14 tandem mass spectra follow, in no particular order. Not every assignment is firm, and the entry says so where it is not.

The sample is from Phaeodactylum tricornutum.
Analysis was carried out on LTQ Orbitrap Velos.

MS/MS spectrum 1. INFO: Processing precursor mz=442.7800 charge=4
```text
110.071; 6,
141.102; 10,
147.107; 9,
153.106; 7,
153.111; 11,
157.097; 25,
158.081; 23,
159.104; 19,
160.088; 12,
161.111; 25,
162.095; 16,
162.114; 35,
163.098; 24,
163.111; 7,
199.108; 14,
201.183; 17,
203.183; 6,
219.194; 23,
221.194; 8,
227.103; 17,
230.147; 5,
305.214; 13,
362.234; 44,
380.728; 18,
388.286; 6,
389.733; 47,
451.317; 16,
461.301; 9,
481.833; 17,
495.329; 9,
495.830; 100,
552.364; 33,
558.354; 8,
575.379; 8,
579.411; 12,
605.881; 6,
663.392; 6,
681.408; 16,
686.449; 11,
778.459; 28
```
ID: (itraq8)-GPVK(itraq8)PETK(itraq8)
Confidence: confident
Other contenders: none found
Modified residues: an iTRAQ 8-plex tag on the N-terminus, an iTRAQ 8-plex tag on K4 and an iTRAQ 8-plex tag on K8
Calculated monoisotopic mass: 1767.1022 Da
Bond coverage: 6 of 7
Measured neutral mass: 1767.091 Da
Interpreted peaks: {"b4(2+)": 495.830, "y4(2+)": 389.733, "b1": 362.234, "y2": 552.364, "y4": 778.459, "y4-H2O(2+)": 380.728, "internal PE": 227.103, "y3": 681.408, "y1": 451.317, "internal PE-CO": 199.108, "cleaved tag": 305.214, "b3": 558.354, "y3-H2O": 663.392, "y5(2+)": 605.881}

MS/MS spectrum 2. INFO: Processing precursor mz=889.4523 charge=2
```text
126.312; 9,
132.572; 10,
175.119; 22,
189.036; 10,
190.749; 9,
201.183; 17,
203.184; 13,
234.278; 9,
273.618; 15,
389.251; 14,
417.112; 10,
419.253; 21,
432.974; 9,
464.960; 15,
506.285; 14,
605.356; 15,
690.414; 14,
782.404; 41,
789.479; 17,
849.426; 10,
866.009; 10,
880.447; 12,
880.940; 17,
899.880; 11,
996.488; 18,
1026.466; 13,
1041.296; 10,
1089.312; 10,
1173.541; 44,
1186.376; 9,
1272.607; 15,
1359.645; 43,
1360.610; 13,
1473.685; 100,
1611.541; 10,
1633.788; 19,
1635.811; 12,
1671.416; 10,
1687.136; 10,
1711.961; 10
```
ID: (itraq8)-NSVFEDTYELTR
Confidence: confident
Other contenders: none found
Modified residues: an iTRAQ 8-plex tag on the N-terminus
Calculated monoisotopic mass: 1776.8837 Da
Bond coverage: 7 of 11
Measured neutral mass: 1776.890 Da
Interpreted peaks: {"y9": 1173.541, "y11": 1359.645, "y6": 782.404, "y1": 175.119, "b1": 419.253, "b6": 996.488, "parent-NH3(2+)": 880.940, "y10": 1272.607, "b3": 605.356, "y3": 389.251, "b2": 506.285, "y8": 1026.466, "parent-H2O(2+)": 880.447}

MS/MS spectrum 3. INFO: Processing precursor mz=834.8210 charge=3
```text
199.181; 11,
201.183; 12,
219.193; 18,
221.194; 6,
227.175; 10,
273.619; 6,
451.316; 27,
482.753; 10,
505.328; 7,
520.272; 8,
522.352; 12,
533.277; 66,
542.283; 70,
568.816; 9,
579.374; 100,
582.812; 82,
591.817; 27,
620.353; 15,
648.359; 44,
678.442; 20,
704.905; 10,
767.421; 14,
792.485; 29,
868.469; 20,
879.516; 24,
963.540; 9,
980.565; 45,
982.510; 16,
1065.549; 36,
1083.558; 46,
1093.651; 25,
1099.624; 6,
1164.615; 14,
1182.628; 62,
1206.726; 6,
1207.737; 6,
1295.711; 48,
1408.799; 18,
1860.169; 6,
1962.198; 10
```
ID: (itraq8)-TVDFTNTVIILTSNVGAK(itraq8) as its M+1 isotope
Confidence: confident
Other contenders: none found
Modified residues: an iTRAQ 8-plex tag on the N-terminus and an iTRAQ 8-plex tag on K18
Calculated monoisotopic mass: 2500.4362 Da
Bond coverage: 16 of 17
Measured neutral mass: 2501.441 Da (M+1 peak)
Interpreted peaks: {"y3": 579.374, "b8": 1182.628, "b9": 1295.711, "b7": 1083.558, "y7": 980.565, "b7-H2O": 1065.549, "y5": 792.485, "y1": 451.316, "y8": 1093.651, "y6": 879.516, "y4": 678.442, "b5": 868.469, "b10": 1408.799, "b6": 982.510, "b3": 620.353, "b4": 767.421, "b8-H2O": 1164.615, "y2": 522.352, "internal II-CO": 199.181, "internal II": 227.175, "y7-NH3": 963.540, "b2": 505.328, "y9 13C": 1207.737, "y9": 1206.726}

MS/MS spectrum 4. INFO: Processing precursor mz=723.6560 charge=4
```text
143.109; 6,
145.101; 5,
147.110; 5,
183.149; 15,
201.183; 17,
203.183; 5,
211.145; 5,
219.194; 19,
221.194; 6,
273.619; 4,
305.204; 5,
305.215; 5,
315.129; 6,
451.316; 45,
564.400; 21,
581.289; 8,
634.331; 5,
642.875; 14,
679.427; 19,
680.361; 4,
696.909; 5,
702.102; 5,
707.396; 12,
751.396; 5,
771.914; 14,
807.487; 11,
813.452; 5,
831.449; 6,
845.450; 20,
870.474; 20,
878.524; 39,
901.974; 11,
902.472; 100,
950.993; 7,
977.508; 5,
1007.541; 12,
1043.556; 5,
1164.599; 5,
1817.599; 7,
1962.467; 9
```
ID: (itraq8)-M(ox)EVATK(itraq8)EEFNPIAQDIK(itraq8)
Confidence: confident
Other contenders: none found
Modified residues: an iTRAQ 8-plex tag on the N-terminus, oxidation on M1, an iTRAQ 8-plex tag on K6 and an iTRAQ 8-plex tag on K17
Calculated monoisotopic mass: 2890.5878 Da
Bond coverage: 14 of 16
Measured neutral mass: 2890.595 Da
Interpreted peaks: {"b10(2+)": 902.472, "y1": 451.316, "y5": 878.524, "y2": 564.400, "b9(2+)": 845.450, "y3": 679.427, "internal PI-CO": 183.149, "b8(2+)": 771.914, "b6(2+)": 642.875, "b7(2+)": 707.396, "b12(2+)": 1007.541, "y4": 807.487, "b2": 581.289, "b11(2+)": 950.993, "internal AQD": 315.129, "b4": 751.396, "cleaved tag": 305.215, "internal PI": 211.145, "b15(2+)": 1164.599, "b3": 680.361}

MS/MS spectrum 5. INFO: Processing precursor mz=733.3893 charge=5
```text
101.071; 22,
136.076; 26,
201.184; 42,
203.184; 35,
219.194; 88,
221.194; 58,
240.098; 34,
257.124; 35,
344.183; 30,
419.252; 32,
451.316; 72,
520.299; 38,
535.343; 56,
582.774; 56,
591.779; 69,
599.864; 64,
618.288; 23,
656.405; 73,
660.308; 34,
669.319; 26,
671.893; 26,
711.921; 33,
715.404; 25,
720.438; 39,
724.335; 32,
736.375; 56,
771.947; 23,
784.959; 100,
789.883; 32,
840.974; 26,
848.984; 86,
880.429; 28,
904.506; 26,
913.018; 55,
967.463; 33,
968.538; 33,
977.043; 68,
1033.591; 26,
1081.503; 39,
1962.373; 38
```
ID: (itraq8)-NTSESGSNTATELLQQQEQLEGEK(itraq8)K(itraq8) as its M+1 isotope
Confidence: confident
Other contenders: none found
Modified residues: an iTRAQ 8-plex tag on the N-terminus, an iTRAQ 8-plex tag on K24 and an iTRAQ 8-plex tag on K25
Calculated monoisotopic mass: 3660.9211 Da
Bond coverage: 16 of 24
Measured neutral mass: 3661.910 Da (M+1 peak)
Interpreted peaks: {"y8(2+)": 784.959, "y9(2+)": 848.984, "y6(2+)": 656.405, "y1": 451.316, "y11(2+)": 977.043, "y5(2+)": 599.864, "y4(2+)": 535.343, "b4": 736.375, "y10(2+)": 913.018, "y7(2+)": 720.438, "b8": 1081.503, "b2": 520.299, "internal QQ": 257.124, "y11-NH3(2+)": 968.538, "b7": 967.463, "y7-NH3(2+)": 711.921, "b1": 419.252, "internal TEL": 344.183, "b6": 880.429, "y12(2+)": 1033.591, "y10-NH3(2+)": 904.506, "imm Q": 101.071}

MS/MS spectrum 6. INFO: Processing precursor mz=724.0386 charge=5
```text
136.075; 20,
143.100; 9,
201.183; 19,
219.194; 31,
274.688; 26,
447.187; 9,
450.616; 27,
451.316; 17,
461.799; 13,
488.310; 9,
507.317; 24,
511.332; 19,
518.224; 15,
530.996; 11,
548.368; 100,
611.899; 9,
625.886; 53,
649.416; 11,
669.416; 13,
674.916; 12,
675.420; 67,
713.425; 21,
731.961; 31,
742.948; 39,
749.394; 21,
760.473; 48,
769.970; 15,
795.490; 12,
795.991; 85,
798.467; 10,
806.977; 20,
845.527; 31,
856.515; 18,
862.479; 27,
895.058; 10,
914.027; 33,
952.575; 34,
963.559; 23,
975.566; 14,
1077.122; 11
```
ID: (itraq8)-GAGK(itraq8)VTQVIGAVVDVQFDEK(itraq8)LPK(itraq8) as its M+1 isotope
Confidence: confident
Other contenders: none found
Modified residues: an iTRAQ 8-plex tag on the N-terminus, an iTRAQ 8-plex tag on K4, an iTRAQ 8-plex tag on K20 and an iTRAQ 8-plex tag on K23
Calculated monoisotopic mass: 3614.1482 Da
Bond coverage: 16 of 22
Measured neutral mass: 3615.157 Da (M+1 peak)
Interpreted peaks: {"y2": 548.368, "b11(2+)": 795.991, "b8(2+)": 675.420, "b7(2+)": 625.886, "b10(2+)": 760.473, "y7(2+)": 742.948, "b14(2+)": 952.575, "y10(2+)": 914.027, "b9(2+)": 731.961, "b12(2+)": 845.527, "y2(2+)": 274.688, "y11(2+)": 963.559, "y8(2+)": 806.977, "b5(2+)": 511.332, "y9(2+)": 856.515, "y1": 451.316, "y6(2+)": 669.416, "b4(2+)": 461.799, "y14(2+)": 1077.122, "b13(2+)": 895.058, "y8-NH3(2+)": 798.467, "y5(2+)": 611.899}

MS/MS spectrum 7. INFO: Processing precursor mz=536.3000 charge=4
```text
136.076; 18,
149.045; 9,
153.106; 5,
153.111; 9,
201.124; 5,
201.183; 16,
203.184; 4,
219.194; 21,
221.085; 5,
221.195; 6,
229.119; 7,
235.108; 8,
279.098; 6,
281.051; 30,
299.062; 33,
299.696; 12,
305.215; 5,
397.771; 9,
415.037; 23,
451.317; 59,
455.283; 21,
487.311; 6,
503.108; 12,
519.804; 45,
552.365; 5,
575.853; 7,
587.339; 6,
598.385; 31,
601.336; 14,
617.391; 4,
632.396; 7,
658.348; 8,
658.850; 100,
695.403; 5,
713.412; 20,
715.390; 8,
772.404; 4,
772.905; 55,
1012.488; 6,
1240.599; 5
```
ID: (itraq8)-GK(itraq8)DEYDLDFK(itraq8)
Confidence: confident
Other contenders: none found
Modified residues: an iTRAQ 8-plex tag on the N-terminus, an iTRAQ 8-plex tag on K2 and an iTRAQ 8-plex tag on K10
Calculated monoisotopic mass: 2141.1773 Da
Bond coverage: 8 of 9
Measured neutral mass: 2141.171 Da
Interpreted peaks: {"b6(2+)": 658.850, "y1": 451.317, "b8(2+)": 772.905, "b4(2+)": 519.804, "y2": 598.385, "b3(2+)": 455.283, "y3": 713.412, "imm Y": 136.076, "b5(2+)": 601.336, "y2(2+)": 299.696, "b2(2+)": 397.771, "b7(2+)": 715.390, "internal DL": 229.119, "internal YD": 279.098, "y3-H2O": 695.403, "cleaved tag": 305.215, "internal DL-CO": 201.124}

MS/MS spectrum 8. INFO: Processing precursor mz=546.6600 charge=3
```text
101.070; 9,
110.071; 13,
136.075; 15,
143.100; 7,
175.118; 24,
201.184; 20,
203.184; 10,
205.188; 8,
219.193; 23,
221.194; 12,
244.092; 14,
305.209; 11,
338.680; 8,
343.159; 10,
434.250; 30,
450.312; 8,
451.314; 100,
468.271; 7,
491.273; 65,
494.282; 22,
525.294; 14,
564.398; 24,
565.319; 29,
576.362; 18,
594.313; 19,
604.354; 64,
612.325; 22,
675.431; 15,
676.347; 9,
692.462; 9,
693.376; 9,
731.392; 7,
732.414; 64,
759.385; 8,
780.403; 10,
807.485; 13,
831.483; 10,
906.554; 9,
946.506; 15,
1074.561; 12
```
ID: (itraq8)-ENAIVDQLK(itraq8)
Confidence: confident
Other contenders: none found
Modified residues: an iTRAQ 8-plex tag on the N-terminus and an iTRAQ 8-plex tag on K9
Calculated monoisotopic mass: 1636.9609 Da
Bond coverage: 6 of 8
Measured neutral mass: 1636.958 Da
Interpreted peaks: {"y1": 451.314, "b4": 732.414, "b1": 434.250, "y2": 564.398, "y3-NH3": 675.431, "b6": 946.506, "y4": 807.485, "b7": 1074.561, "cleaved tag": 305.209, "b5": 831.483, "internal VDQ": 343.159, "y5": 906.554, "y3": 692.462, "imm Q": 101.070}

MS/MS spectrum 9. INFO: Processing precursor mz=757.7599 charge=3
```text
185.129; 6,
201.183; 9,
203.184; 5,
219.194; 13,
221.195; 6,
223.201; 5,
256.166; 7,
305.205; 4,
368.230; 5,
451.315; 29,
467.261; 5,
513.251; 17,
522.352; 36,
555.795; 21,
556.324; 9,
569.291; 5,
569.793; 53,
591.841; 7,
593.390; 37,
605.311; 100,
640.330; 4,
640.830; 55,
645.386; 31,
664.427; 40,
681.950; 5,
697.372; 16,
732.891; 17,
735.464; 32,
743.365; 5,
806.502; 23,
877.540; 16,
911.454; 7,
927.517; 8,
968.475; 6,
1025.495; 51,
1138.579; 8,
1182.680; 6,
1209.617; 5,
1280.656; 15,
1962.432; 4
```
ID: unknown
Measured neutral mass: 2270.258 Da

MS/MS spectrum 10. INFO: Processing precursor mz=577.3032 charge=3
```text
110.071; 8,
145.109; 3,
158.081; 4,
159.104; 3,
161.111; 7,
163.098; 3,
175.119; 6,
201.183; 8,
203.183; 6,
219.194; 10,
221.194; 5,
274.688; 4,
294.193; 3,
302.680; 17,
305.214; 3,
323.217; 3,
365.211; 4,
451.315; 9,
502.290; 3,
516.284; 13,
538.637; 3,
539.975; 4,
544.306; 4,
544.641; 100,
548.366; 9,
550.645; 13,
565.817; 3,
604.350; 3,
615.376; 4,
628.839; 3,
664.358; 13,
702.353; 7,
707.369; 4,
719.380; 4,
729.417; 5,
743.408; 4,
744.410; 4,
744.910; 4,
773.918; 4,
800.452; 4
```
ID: (itraq8)-AGS(ph)INAIDATTRR
Confidence: confident
Other contenders: none found
Modified residues: an iTRAQ 8-plex tag on the N-terminus and phosphorylation on S3
Calculated monoisotopic mass: 1728.8827 Da
Bond coverage: 4 of 12
Measured neutral mass: 1728.888 Da
Interpreted peaks: {"parent-H3PO4(3+)": 544.641, "y5(2+)": 302.680, "y4-NH3": 516.284, "y6-NH3": 702.353, "y1": 175.119, "b5-H3PO4": 729.417, "b4-H3PO4": 615.376, "b6-H3PO4": 800.452, "y6": 719.380, "y10(2+)": 565.817, "y12-H3PO4(2+)": 628.839, "cleaved tag": 305.214, "y5": 604.350, "b3-H3PO4": 502.290}

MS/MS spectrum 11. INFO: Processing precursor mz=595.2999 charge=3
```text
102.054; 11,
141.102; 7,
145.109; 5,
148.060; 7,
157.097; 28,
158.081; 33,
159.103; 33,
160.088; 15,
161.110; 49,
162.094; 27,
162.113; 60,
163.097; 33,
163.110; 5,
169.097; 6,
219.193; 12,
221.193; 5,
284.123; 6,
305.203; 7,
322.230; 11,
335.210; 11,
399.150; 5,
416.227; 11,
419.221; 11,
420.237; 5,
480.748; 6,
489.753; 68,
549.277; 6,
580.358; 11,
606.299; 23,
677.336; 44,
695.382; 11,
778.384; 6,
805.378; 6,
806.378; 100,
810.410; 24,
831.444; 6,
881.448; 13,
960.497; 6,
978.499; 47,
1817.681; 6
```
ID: (itraq8)-DEGAEPADDK(itraq8)E
Confidence: confident
Other contenders: none found
Modified residues: an iTRAQ 8-plex tag on the N-terminus and an iTRAQ 8-plex tag on K10
Calculated monoisotopic mass: 1782.8733 Da
Bond coverage: 10 of 10
Measured neutral mass: 1782.878 Da
Interpreted peaks: {"b5": 806.378, "y6(2+)": 489.753, "y6": 978.499, "b4": 677.336, "y4": 810.410, "b3": 606.299, "y5": 881.448, "imm E": 102.054, "y2": 580.358, "y3": 695.382, "y1": 148.060, "internal PA-CO": 141.102, "b2": 549.277, "a5": 778.384, "internal PA": 169.097, "internal PAD": 284.123, "y6-H2O": 960.497, "y6-H2O(2+)": 480.748, "internal PADDK(itraq8)": 831.444, "b1": 420.237, "internal PADD": 399.150}

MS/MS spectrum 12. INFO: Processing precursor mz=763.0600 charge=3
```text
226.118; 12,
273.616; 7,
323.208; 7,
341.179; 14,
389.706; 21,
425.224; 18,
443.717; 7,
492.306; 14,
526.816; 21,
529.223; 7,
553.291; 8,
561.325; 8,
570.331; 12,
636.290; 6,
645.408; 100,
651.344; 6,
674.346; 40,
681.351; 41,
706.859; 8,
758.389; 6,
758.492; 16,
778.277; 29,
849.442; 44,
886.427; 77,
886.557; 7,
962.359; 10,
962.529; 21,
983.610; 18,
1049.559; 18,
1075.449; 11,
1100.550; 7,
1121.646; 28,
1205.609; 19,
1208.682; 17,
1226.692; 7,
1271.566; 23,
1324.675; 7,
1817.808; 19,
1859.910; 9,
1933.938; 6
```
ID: unassigned
Measured neutral mass: 2286.158 Da

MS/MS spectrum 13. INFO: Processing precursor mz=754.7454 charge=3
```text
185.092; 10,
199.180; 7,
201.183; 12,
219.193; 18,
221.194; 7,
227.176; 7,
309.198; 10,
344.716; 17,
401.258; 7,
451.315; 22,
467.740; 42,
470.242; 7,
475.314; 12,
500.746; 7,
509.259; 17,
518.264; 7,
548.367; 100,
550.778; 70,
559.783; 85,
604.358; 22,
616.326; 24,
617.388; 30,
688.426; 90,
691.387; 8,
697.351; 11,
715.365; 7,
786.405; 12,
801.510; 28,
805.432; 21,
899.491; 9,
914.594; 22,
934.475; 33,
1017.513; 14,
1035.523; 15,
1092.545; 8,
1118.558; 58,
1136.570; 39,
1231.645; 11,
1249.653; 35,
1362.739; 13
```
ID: (itraq8)-GLESNETTLLLAS(ph)PK(itraq8) as its M+1 isotope
Confidence: confident
Other contenders: none found
Modified residues: an iTRAQ 8-plex tag on the N-terminus, phosphorylation on S13 and an iTRAQ 8-plex tag on K15
Calculated monoisotopic mass: 2260.2177 Da
Bond coverage: 13 of 14
Measured neutral mass: 2261.214 Da (M+1 peak)
Interpreted peaks: {"y2": 548.367, "y4-H3PO4": 688.426, "b8-H2O": 1118.558, "b8": 1136.570, "b9": 1249.653, "b6": 934.475, "y3-H3PO4": 617.388, "y5-H3PO4": 801.510, "y1": 451.315, "y6-H3PO4": 914.594, "b3": 604.358, "b5": 805.432, "y4-H3PO4(2+)": 344.716, "b7": 1035.523, "b7-H2O": 1017.513, "b10": 1362.739, "y4": 786.405, "b2": 475.314, "y3-H2O": 697.351, "b9-H2O": 1231.645, "y3-H3PO4(2+)": 309.198, "y5": 899.491, "b4": 691.387, "internal LL-CO": 199.180, "internal LL": 227.176, "y5-H3PO4(2+)": 401.258, "y3": 715.365}

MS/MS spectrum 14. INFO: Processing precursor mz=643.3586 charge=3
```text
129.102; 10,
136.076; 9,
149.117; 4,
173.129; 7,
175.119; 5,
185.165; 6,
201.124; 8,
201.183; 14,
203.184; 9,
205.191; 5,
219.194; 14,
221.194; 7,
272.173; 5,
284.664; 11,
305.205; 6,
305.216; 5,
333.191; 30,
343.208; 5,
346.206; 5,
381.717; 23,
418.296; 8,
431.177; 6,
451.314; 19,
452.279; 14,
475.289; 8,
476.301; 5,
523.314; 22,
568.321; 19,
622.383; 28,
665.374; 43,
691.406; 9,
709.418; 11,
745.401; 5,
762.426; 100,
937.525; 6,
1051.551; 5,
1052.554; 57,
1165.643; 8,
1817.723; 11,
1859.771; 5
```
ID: (itraq8)-FAVSLDDLPPPQAPR as its M+1 isotope
Confidence: confident
Other contenders: none found
Modified residues: an iTRAQ 8-plex tag on the N-terminus
Calculated monoisotopic mass: 1926.0518 Da
Bond coverage: 12 of 14
Measured neutral mass: 1927.054 Da (M+1 peak)
Interpreted peaks: {"y7": 762.426, "b7": 1052.554, "y6": 665.374, "y6(2+)": 333.191, "b3": 622.383, "y7(2+)": 381.717, "b2": 523.314, "y5": 568.321, "b1": 452.279, "y5(2+)": 284.664, "b4": 709.418, "b4-H2O": 691.406, "internal SL": 201.124, "b8": 1165.643, "internal SL-CO": 173.129, "internal SLDD": 431.177, "b6": 937.525, "cleaved tag": 305.216, "y2": 272.173, "y7-NH3": 745.401, "y1": 175.119, "y3": 343.208}